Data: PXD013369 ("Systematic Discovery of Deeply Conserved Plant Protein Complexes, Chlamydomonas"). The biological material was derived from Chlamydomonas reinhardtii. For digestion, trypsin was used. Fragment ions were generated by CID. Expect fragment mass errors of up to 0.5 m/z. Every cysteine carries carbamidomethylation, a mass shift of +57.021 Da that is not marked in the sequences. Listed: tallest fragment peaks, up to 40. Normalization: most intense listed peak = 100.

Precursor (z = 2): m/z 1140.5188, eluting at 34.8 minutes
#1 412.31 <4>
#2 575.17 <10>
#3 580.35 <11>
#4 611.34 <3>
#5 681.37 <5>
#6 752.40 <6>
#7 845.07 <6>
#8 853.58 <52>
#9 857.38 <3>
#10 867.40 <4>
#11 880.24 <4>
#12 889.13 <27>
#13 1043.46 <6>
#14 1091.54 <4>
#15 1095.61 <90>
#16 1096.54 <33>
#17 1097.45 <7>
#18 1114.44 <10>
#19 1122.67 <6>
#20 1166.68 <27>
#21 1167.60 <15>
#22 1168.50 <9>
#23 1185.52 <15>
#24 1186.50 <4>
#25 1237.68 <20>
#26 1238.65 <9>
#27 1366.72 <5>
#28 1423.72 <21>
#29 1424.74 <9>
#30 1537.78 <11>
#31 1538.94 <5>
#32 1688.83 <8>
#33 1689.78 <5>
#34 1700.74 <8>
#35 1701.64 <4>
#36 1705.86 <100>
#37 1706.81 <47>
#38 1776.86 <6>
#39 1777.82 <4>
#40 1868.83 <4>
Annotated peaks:
412.31 → y4
580.35 → y6
681.37 → y7
752.40 → y8
867.40 → y9
1095.61 → y11
1166.68 → y12
1237.68 → y13
1366.72 → y14
1423.72 → y15
1537.78 → y16
1705.86 → y18
853.58 → y18(2+)
1776.86 → y19
889.13 → y19(2+)
575.17 → b6
857.38 → b9
1043.46 → b11
1114.44 → b12
1185.52 → b13
1700.74 → b18
1868.83 → b20
1688.83 → y18-17
1096.54 → y11 iso1
1167.60 → y12 iso1
1186.50 → b13 iso1
1238.65 → y13 iso1
1424.74 → y15 iso1
1538.94 → y16 iso1
1689.78 → y18-17 iso1
1701.64 → b18 iso1
1706.81 → y18 iso1
1777.82 → y19 iso1
Sequence: MDDAAAPANGEAAPMDATPAPAPK
How sure: 0.99
Also possible: none close
Mods: none | Mass error: +1.4 ppm | Share of listed intensity explained: 94% | Bond coverage: 13 of 23 | Measured neutral mass: 2279.023 Da | Stretches of unproven order: M1-A5, P7-A8, P14-M15, P19-A20, P21-K24